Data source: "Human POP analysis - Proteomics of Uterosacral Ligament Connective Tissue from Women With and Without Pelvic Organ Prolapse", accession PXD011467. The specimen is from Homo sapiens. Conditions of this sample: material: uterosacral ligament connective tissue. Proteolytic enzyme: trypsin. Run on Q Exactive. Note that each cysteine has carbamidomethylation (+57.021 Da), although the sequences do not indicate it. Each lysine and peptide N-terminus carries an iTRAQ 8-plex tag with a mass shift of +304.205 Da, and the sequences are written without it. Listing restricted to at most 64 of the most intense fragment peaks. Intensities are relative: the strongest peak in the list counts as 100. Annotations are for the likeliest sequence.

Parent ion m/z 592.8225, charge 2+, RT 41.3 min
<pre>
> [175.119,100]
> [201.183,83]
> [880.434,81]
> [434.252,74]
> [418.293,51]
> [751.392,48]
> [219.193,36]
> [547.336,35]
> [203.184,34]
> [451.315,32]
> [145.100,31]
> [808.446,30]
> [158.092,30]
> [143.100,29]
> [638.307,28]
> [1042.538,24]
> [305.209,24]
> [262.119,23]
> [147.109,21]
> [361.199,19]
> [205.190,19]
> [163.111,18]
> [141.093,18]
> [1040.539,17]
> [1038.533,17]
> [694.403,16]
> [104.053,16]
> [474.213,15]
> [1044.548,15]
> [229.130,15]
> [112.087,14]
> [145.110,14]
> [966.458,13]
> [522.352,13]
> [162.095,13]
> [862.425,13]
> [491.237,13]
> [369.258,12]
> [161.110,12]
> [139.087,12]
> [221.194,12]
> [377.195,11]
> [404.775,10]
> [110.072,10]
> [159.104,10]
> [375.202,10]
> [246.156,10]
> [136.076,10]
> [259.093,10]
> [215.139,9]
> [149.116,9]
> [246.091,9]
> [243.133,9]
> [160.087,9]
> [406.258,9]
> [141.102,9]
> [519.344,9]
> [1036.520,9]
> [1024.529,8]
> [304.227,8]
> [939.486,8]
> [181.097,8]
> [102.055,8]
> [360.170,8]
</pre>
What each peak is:
mz,ion
175.119,y1
246.156,y2
377.195,y3
491.237,y4
638.307,y5
751.392,y6
434.252,b1
547.336,b2
694.403,b3
808.446,b4
939.486,b5
158.092,y1-NH3
229.130,y2-NH3
360.170,y3-NH3
474.213,y4-NH3
406.258,a1
519.344,a2
375.202,internal IFN
102.055,immonium E
104.053,immonium M
112.087,immonium R-NH3
305.209,whole tag
Putative IDs:
  EIFNMAR [0.99]
PTMs: only the fixed ones; Error: -1.8 ppm; Explained intensity: 39%; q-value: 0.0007; Source protein: Apolipoprotein B-100 (APOB, P04114); Protein positions: 428-434; Organism: Homo sapiens; Order taken from the database: none